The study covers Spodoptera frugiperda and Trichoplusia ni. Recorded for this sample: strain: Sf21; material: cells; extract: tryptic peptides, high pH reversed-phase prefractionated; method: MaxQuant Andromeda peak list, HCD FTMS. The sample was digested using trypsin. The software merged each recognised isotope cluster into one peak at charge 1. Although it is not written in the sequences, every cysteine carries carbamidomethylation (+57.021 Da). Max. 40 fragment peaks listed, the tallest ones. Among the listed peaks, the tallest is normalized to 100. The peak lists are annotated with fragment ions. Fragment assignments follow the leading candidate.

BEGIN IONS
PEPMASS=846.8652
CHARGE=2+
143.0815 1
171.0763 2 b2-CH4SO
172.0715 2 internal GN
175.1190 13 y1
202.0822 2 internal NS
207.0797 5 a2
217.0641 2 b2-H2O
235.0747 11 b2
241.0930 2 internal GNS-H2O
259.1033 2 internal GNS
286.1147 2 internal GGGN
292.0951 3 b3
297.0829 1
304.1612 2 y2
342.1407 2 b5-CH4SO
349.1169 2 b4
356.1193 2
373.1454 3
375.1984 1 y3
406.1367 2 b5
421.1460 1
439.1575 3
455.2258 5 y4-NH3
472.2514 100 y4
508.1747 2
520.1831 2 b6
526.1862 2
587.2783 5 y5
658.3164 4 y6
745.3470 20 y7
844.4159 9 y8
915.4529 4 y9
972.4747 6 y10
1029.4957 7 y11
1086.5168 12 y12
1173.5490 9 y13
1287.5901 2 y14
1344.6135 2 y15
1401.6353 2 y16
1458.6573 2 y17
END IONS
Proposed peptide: M(ox)SGGGNSGGGAVSADPAER - almost certain, 99%
Mods: oxidation on M1; Chemical formula: C64H105N23O29S; Precursor mass error: -0.6 ppm; Bond coverage: 17 of 18; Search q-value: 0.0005; Residues whose order the peaks leave open: M1-S2